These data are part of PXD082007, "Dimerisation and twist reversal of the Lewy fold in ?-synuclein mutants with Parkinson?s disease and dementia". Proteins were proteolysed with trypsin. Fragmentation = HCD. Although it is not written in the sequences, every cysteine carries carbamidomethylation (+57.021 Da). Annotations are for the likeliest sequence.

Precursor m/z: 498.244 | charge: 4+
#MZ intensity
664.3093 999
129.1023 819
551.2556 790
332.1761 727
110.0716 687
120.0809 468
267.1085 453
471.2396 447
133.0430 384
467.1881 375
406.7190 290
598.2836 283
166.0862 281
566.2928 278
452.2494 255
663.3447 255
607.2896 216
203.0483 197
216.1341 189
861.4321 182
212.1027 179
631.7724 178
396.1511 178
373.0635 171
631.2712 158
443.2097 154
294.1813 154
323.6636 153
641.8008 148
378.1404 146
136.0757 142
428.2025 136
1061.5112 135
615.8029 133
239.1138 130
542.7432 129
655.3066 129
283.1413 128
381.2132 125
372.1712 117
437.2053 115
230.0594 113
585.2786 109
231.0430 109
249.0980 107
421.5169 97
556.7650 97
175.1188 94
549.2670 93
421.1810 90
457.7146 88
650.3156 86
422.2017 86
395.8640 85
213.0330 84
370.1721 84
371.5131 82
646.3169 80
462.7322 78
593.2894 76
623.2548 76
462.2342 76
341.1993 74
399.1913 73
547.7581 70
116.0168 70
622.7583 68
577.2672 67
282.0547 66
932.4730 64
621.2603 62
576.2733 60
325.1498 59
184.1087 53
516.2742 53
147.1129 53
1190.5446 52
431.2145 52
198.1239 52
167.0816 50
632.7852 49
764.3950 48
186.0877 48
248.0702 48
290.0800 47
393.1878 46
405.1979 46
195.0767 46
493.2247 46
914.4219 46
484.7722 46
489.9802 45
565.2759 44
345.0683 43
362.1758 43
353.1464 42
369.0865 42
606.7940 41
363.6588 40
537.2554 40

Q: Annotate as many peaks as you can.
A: 110.0716 (immonium H) | 120.0809 (immonium F) | 166.0862 (y1) | 184.1087 (int(NP-CO)) | 186.0877 (int(NA)) | 198.1239 (int(SK-H2O)) | 212.1027 (int(NP)) | 216.1341 (int(SK)) | 239.1138 (a2) | 249.0980 (b2-H2O) | 267.1085 (b2) | 283.1413 (int(PNA)) | 294.1813 (y2) | 323.6636 (y6-NH3²⁺) | 332.1761 (y6²⁺) | 370.1721 (int(PNAS)) | 371.5131 (b10³⁺) | 378.1404 (b3-H2O) | 381.2132 (y3) | 396.1511 (b3) | 405.1979 (b11³⁺) | 443.2097 (b12³⁺) | 452.2494 (y4) | 457.7146 (b8²⁺) | 467.1881 (b4) | 537.2554 (b15³⁺) | 547.7581 (b10-H2O²⁺) | 549.2670 (y5-NH3) | 556.7650 (b10²⁺) | 566.2928 (y5) | 598.2836 (b11-H2O²⁺) | 607.2896 (b11²⁺) | 621.2603 (b6) | 646.3169 (y6-NH3) | 655.3066 (b12-H2O²⁺) | 663.3447 (y6) | 664.3093 (b12²⁺) | 914.4219 (b8)

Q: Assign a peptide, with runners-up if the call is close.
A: HEEAPGHRPTTNPNASKF
Confidence: very high, 99%

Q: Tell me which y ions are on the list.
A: y1, y2, y3, y4, y5 and y6.

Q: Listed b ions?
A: b2, b3, b4, b6, b8, b10, b11, b12 and b15.